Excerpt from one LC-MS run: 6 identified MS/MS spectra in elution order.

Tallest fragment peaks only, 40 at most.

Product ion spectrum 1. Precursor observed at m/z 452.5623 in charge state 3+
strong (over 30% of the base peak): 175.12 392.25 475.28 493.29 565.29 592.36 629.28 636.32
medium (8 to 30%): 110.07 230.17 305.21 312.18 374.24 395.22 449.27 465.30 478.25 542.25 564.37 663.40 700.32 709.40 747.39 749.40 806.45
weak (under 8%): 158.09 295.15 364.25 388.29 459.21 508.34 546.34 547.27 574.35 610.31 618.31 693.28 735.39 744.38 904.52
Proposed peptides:
1) [TMTpro]-STVASM[Oxidation]M[Oxidation]HR 99%
Observed mass: 1354.665 Da
Identified fragments: 110.07 imm H, 158.09 y1-17, 175.12 y1, 295.15 y2-17, 305.21 cleaved tag, 312.18 y2, 364.25 a1, 392.25 b1, 395.22 y3-64, 459.21 y3, 465.30 a2, 475.28 b2-18, 493.29 b2, 542.25 y4-64, 564.37 a3, 574.35 b3-18, 592.36 b3, 629.28 y5-64, 663.40 b4, 693.28 y5, 700.32 y6-64

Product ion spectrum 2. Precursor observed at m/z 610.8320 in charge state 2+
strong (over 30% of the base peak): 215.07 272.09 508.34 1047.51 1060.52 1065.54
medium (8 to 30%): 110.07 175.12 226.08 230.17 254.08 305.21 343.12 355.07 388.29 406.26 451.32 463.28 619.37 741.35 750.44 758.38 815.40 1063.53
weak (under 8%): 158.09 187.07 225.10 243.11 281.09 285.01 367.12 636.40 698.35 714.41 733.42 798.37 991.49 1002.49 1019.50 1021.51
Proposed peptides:
1) [TMTpro]-TGPPGSTGSR 90%
Observed mass: 1219.649 Da
Identified fragments: 158.09 y1-17, 175.12 y1, 305.21 cleaved tag, 406.26 b1, 463.28 b2, 714.41 b5, 741.35 y8-17, 758.38 y8, 798.37 y9-17, 815.40 y9

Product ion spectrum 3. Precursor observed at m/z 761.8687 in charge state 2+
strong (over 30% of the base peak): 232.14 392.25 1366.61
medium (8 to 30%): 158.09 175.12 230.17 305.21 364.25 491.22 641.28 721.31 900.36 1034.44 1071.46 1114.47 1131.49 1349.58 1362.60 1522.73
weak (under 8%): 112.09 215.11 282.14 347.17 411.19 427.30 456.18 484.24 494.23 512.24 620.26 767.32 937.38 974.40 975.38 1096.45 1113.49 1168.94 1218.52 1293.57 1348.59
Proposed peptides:
1) [TMTpro]-SPPSETEGSDGR 99%
Observed mass: 1521.723 Da
Identified fragments: 112.09 imm R-17, 158.09 y1-17, 175.12 y1, 215.11 y2-17, 232.14 y2, 282.14 PPS internal, 305.21 cleaved tag, 347.17 y3, 364.25 a1, 392.25 b1, 411.19 PPSE internal, 491.22 y5, 512.24 PPSET internal, 620.26 y6, 641.28 PPSETE internal, 721.31 y7, 937.38 y9, 1034.44 y10, 1113.49 y11-18, 1114.47 y11-17, 1131.49 y11, 1522.73 precursor

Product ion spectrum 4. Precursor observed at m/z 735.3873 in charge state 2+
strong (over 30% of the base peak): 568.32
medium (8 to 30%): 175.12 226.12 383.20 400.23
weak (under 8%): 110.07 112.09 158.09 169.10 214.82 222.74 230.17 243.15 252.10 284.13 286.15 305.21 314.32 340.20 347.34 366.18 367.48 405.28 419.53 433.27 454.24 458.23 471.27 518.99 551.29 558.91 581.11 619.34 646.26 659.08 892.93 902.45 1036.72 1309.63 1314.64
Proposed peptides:
1) [TMTpro]-QEGPADPAPQR 99%
Observed mass: 1468.760 Da
Identified fragments: 112.09 imm R-17, 158.09 y1-17, 169.10 PA internal, 175.12 y1, 226.12 PQ internal, 284.13 EGP internal, 286.15 y2-17, 305.21 cleaved tag, 383.20 y3-17, 400.23 y3, 405.28 a1, 433.27 b1, 454.24 y4-17, 471.27 y4, 551.29 y5-17, 568.32 y5, 619.34 b3, 902.45 b6

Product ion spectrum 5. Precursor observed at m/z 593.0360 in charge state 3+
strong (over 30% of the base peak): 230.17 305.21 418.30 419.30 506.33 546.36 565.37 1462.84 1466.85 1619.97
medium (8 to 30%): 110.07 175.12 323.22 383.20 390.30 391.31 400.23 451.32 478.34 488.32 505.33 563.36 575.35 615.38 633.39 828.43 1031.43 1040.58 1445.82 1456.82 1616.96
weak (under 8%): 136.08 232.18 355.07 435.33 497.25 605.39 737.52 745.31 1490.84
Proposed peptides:
1) [TMTpro]-K[TMTpro]LVNTVNPGAR 90%
Observed mass: 1776.086 Da
Identified fragments: 175.12 y1, 305.21 cleaved tag, 383.20 y4-17, 400.23 y4, 497.25 y5-17, 737.52 b1, 828.43 y8, 1040.58 y10

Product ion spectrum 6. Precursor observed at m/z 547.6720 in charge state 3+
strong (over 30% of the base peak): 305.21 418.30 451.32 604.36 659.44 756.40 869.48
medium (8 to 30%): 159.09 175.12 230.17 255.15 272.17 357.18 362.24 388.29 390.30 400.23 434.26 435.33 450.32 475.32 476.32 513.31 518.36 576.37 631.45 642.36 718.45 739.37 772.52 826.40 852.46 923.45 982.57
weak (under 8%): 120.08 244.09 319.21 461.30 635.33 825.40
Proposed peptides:
1) [TMTpro]-LQLILNEIQPR 99%
Observed mass: 1639.994 Da
Identified fragments: 175.12 y1, 244.09 NE internal, 255.15 y2-17, 272.17 y2, 305.21 cleaved tag, 357.18 LNE internal, 390.30 a1, 400.23 y3, 418.30 b1, 513.31 y4, 518.36 a2, 631.45 a3, 642.36 y5, 659.44 b3, 739.37 y6-17, 756.40 y6, 772.52 b4, 852.46 y7-17, 869.48 y7, 982.57 y8

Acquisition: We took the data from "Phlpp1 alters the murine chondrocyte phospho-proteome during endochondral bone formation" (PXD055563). Sample source (organism): Mus musculus. Sample details: material: chondrocytes; extract: total protein (unenriched); fraction: 08. Proteins were subjected to digestion with trypsin. The instrument was Orbitrap Fusion Lumos.